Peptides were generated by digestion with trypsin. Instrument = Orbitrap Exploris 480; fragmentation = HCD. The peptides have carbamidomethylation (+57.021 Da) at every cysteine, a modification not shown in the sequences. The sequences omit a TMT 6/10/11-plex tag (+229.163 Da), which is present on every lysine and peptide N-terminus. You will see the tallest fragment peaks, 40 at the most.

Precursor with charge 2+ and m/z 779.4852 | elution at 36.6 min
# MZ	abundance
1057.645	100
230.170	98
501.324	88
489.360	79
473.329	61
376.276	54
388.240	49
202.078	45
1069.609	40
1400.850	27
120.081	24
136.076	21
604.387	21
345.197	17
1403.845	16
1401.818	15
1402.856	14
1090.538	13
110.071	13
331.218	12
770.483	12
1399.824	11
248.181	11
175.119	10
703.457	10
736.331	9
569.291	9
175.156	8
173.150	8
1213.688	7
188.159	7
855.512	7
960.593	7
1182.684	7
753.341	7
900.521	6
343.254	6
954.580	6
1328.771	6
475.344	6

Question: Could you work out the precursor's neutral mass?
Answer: The expression (m/z − 1.00728) × 2 evaluates to 1556.956 Da.

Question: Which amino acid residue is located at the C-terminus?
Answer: Lysine, i.e. K.

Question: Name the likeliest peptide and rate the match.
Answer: TGIPGSLVDIK
Posterior probability: 0.99

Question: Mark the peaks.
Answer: 1057.645 -> y8, 230.170 -> intact tag, 501.324 -> b3, 489.360 -> y2, 473.329 -> a3, 376.276 -> y1, 388.240 -> b2, 1069.609 -> b9, 604.387 -> y3, 331.218 -> b1, 770.483 -> p-H2O++, 703.457 -> y4, 569.291 -> internal PGSLVD, 855.512 -> b7, 960.593 -> y7, 1182.684 -> b10, 954.580 -> b8

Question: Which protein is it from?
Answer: ATP synthase subunit beta (atpD, A0A1Z3W0T5, Chryseobacterium indologenes), residues 449 to 459; number of other genes with the same peptide: 1.

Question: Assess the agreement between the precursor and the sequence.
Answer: Against the calculated m/z of 779.4844, the error is +1.0 ppm.

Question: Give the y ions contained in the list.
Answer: y1, y2, y3, y4, y7 and y8.

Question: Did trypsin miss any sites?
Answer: None present.